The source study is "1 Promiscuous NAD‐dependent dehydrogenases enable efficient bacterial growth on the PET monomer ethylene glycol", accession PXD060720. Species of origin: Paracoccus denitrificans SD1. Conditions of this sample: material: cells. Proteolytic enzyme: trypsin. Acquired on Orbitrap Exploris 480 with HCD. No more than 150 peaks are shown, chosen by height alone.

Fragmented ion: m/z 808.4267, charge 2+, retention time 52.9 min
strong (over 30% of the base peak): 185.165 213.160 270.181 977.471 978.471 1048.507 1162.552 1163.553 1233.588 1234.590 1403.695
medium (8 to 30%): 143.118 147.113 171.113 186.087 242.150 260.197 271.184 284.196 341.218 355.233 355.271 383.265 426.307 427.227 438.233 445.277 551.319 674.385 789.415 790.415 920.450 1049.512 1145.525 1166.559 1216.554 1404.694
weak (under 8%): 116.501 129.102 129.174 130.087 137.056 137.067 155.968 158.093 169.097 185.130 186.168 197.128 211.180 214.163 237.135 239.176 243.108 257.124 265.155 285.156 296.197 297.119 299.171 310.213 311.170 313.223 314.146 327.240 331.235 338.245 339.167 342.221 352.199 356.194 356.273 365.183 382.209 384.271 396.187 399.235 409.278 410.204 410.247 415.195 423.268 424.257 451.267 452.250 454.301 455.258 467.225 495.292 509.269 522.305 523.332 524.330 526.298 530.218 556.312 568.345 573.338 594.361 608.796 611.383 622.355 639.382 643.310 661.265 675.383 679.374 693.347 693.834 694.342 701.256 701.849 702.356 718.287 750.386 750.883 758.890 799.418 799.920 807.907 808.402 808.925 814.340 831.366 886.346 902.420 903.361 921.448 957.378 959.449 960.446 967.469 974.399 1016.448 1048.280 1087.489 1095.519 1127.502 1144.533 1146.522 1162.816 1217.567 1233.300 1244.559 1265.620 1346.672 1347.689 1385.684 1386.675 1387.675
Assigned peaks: 147.113: y1 +K | 260.197: y2 +I | 331.235: y3 +A | 445.277: y4 +N | 573.338: y5 +Q | 674.385: y6 +T | 789.415: y7 +D | 920.450: y8 +M | 977.471: y9 +G | 1048.507: y10 +A | 1162.552: y11 +N | 1233.588: y12 +A | 1346.672: y13 +L | 1403.695: y14 +G | 758.890: y15²⁺ +I | 213.160: b2 +VI | 270.181: b3 +G | 383.265: b4 +L | 454.301: b5 +A | 568.345: b6 +N | 639.382: b7 +A | 129.102: y1-H2O | 130.087: y1-NH3 | 313.223: y3-H2O | 556.312: y5-NH3 | 960.446: y9-NH3 | 1144.533: y11-H2O | 1145.525: y11-NH3 | 1216.554: y12-NH3 | 1385.684: y14-H2O | 1386.675: y14-NH3 | 693.347: y14-H2O²⁺ | 693.834: y14-NH3²⁺ | 750.386: y15-NH3²⁺ | 551.319: b6-NH3 | 622.355: b7-NH3 | 679.374: b8-NH3 | 185.165: a2 | 355.271: a4 | 426.307: a5 | 611.383: a7 | 799.418: prec-H2O²⁺ | 799.920: prec-NH3²⁺ | 143.118: IG-CO internal | 158.093: AN-CO internal | 171.113: IG internal | 185.130: LA internal | 186.087: AN internal | 242.150: GLA internal | 243.108: QN internal | 257.124: ANA internal | 284.196: IGL internal | 299.171: LAN internal | 314.146: QNA internal | 355.233: IGLA internal | 356.194: GLAN internal | 415.195: TQNA internal | 427.227: QNAI internal | 186.168: a2 13C | 214.163: b2 13C | 271.184: b3 13C | 356.273: a4 13C | 384.271: b4 13C | 675.383: y6 13C | 750.883: y15-NH3²⁺ 13C | 790.415: y7 13C | 921.448: y8 13C | 978.471: y9 13C | 1049.512: y10 13C | 1146.522: y11-NH3 13C | 1163.553: y11 13C | 1217.567: y12-NH3 13C | 1234.590: y12 13C | 1387.675: y14-NH3 13C | 1404.694: y14 13C
Top hit: VIGLANAGMDTQNAIK, confident
Molecular formula: C68H118N20O23S; Monoisotopic mass: 1614.8399 Da; Precursor error: -0.7 ppm; Cleavages seen: 15 of 15; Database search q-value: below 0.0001; Observed mass: 1614.839 Da